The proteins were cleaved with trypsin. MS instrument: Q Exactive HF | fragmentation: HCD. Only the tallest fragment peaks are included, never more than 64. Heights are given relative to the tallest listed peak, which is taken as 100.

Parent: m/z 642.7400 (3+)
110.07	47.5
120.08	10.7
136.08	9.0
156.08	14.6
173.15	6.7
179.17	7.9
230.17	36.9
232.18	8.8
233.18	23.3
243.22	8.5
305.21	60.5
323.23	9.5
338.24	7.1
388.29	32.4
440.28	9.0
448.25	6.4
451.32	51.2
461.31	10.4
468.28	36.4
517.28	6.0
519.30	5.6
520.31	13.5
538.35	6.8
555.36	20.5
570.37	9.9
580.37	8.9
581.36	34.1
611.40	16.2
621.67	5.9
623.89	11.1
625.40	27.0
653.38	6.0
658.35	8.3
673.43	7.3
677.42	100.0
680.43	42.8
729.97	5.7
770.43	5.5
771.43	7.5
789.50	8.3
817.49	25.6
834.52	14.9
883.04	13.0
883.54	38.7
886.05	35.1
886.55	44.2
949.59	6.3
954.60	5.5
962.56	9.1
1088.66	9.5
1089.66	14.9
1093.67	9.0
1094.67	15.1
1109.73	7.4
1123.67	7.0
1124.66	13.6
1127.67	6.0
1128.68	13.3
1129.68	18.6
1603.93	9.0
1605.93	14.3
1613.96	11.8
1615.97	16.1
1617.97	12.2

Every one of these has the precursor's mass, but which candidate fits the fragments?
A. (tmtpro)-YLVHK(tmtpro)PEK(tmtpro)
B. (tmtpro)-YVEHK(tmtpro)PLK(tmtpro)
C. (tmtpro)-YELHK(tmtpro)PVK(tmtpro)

Selected: A, (tmtpro)-YLVHK(tmtpro)PEK(tmtpro).

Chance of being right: 99%
Assignments: y3 677.42, cleaved tag 305.21, y1 451.32, imm. H 110.07, b3 680.43, b1 468.28, b2 581.36, b5++ 625.40, b4 817.49, y4++ 555.36, y5++ 623.89, imm. Y 136.08, a1 440.28, y2 580.37, a4 789.50, y4 1109.73, y6++ 673.43, y7++ 729.97